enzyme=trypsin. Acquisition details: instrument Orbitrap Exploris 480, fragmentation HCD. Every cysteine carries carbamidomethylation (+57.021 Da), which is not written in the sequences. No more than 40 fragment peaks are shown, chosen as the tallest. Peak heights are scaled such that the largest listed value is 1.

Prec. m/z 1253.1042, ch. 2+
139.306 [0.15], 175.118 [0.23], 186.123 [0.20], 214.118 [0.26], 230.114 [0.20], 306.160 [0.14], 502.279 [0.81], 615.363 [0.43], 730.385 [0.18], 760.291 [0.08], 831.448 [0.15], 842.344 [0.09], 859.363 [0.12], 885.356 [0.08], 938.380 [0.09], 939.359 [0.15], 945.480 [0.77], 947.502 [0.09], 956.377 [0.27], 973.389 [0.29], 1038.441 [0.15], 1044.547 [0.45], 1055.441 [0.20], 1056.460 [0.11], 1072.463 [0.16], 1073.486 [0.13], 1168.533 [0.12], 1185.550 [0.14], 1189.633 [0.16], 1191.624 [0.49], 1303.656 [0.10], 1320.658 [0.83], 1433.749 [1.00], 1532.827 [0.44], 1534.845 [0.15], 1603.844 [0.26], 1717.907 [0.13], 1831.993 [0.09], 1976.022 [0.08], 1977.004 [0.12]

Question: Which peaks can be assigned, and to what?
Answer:
y(1): 175.118
a(2): 186.123
b(2): 214.118
y(2): 306.160
y(4): 502.279
y(5): 615.363
y(6): 730.385
y(7): 831.448
y(8): 945.480
b(10)-NH3: 956.377
b(10): 973.389
y(9): 1044.547
b(11)-NH3: 1055.441
b(11): 1072.463
b(12)-NH3: 1168.533
b(12): 1185.550
y(10): 1191.624
y(11): 1320.658
y(12): 1433.749
y(13): 1532.827
y(14): 1603.844
y(15): 1717.907

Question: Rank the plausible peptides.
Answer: NVNSDGSNNAVIEFVNTDLPVMR - 0.99